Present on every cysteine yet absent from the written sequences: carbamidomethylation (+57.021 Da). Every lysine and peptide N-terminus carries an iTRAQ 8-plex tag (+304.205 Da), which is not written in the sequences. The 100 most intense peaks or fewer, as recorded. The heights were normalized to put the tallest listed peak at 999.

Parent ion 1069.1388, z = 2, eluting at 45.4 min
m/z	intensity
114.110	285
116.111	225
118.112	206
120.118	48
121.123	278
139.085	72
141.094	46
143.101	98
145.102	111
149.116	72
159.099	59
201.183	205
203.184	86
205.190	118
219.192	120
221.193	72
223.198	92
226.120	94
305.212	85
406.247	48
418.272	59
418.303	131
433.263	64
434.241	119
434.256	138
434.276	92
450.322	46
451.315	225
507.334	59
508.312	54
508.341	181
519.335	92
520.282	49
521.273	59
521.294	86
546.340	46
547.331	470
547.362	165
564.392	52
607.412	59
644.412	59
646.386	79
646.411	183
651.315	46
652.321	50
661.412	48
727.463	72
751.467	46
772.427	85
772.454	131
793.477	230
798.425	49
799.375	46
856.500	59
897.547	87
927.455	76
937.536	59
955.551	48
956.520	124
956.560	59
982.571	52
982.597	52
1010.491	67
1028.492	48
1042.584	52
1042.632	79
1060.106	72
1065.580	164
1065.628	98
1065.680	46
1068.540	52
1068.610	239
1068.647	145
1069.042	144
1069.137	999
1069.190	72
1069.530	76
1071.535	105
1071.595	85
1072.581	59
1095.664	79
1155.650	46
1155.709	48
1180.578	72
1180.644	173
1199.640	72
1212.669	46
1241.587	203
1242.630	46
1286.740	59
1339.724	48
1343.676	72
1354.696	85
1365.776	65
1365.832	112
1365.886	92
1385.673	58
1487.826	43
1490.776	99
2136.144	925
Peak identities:
ion	m/z
y1	451.315
y2	564.392
y3	727.463
y4	856.500
y7	1155.709
y9	1365.832
b1	434.256
b2	547.331
b4	772.454
b6	982.597
b7	1095.664
a2	519.335
precursor++	1069.137
whole tag	305.212
tag reporter	114.110
tag reporter	116.111
tag reporter	118.112
tag reporter	120.118
tag reporter	121.123
Possible sequences:
  ELPQPLLSVEYLK - confident
Modified residues: only the fixed ones
Chemical formula: C86[13C]14H165N21[15N]2O27
Share of listed intensity explained: 32%
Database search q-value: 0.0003
From protein: Rho GTPase activating protein 18 (ARHGAP18, A0ABI7X1V1)
Species: Felis catus
Precursor neutral mass: 2136.263 Da
Stretches of unproven order: P3-Q4, P5-L6, S8-V9

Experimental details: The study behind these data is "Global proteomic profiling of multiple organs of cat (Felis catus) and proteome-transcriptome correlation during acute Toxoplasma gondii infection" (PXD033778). Source organism: Felis catus. Experimental condition: time: 7 days post-infection. Cleavage enzyme: trypsin. Acquisition instrument: TripleTOF 5600.